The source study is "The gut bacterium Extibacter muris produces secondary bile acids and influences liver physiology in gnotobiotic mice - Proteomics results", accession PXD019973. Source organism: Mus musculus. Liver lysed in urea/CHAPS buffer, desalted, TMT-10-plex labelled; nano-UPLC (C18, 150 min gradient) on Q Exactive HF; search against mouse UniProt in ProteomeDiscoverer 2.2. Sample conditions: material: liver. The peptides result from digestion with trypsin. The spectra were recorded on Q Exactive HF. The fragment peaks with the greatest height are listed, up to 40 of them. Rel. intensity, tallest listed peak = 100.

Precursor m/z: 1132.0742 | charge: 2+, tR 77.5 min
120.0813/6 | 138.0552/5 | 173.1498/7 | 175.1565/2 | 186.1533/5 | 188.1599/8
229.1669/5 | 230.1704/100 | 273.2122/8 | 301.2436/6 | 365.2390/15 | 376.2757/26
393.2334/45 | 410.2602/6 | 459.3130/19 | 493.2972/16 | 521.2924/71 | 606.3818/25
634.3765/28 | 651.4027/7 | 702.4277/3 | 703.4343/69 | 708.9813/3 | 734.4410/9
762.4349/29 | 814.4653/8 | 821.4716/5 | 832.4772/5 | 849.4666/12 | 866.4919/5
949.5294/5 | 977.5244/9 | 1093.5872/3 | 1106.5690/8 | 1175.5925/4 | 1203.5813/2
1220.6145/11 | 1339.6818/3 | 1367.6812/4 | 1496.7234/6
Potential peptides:
1. [TMT6plex]-YQLQSQENFEPFM[Oxidation]K[TMT6plex]	confident
Modified residues: a TMT 6/10/11-plex tag on the N-terminus, oxidation on M13 and a TMT 6/10/11-plex tag on K14
Chemical formula: C97[13C]8H157N21[15N]2O30S
Calculated mass: 2262.1397 Da
Backbone bonds with an ion: 11 of 13
Protein match: Fatty acid-binding protein, liver (Fabp1, P12710)
Measured neutral mass: 2262.134 Da
Peak assignments:
m/z 376.2757: y1
m/z 393.2334: b1
m/z 521.2924: b2
m/z 634.3765: b3
m/z 762.4349: b4
m/z 849.4666: b5
m/z 977.5244: b6
m/z 1106.5690: b7
m/z 1220.6145: b8
m/z 1367.6812: b9
m/z 1496.7234: b10
m/z 459.3130: y2-CH4SO
m/z 703.4343: y4-CH4SO
m/z 832.4772: y5-CH4SO
m/z 1093.5872: y7-CH4SO
m/z 1203.5813: b8-NH3
m/z 365.2390: a1
m/z 493.2972: a2
m/z 606.3818: a3
m/z 734.4410: a4
m/z 821.4716: a5
m/z 949.5294: a6
m/z 1339.6818: a9
m/z 120.0813: imm(F)
m/z 230.1704: whole tag